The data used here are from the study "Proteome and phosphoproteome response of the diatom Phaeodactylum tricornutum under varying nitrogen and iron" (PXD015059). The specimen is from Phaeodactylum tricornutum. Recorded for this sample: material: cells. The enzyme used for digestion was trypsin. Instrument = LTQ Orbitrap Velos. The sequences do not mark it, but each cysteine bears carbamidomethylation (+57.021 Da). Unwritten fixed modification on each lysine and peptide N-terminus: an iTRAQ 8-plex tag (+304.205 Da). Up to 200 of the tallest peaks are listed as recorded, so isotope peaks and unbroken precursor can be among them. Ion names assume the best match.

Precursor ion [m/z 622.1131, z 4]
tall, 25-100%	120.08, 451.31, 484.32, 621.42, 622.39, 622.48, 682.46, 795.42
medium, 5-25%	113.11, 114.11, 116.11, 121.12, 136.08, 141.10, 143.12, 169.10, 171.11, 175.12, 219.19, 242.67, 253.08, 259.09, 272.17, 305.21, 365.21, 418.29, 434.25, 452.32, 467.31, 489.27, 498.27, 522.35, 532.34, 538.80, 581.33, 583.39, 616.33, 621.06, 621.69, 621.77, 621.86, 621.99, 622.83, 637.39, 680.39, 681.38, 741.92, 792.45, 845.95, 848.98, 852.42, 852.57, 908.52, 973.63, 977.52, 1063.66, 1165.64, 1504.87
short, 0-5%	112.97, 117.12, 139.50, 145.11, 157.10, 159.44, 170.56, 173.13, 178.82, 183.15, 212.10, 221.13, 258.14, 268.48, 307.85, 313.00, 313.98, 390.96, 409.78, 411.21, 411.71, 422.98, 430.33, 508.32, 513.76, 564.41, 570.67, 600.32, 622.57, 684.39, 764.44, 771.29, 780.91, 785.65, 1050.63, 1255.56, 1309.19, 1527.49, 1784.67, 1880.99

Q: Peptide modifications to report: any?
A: No modifications to list.

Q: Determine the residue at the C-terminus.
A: Arginine (R)

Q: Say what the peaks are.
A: 113.11: tag reporter, 114.11: tag reporter, 116.11: tag reporter, 117.12: tag reporter, 121.12: tag reporter, 175.12: y1, 242.67: y4^2, 258.14: internal SVA, 434.25: b1, 484.32: y4, 532.34: y10^2, 581.33: b2, 583.39: y5, 680.39: b3, 682.46: y6, 795.42: b4, 852.57: y8, 977.52: b6-H2O, 1063.66: y10, 1165.64: b8

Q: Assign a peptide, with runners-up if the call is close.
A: EFVDISVAVASPNGLVVPVLR [99%]

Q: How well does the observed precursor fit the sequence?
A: Computed m/z 622.1137, giving -1.0 ppm error.

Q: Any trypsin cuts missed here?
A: None were missed.

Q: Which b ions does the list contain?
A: b1, b2, b3, b4 and b8.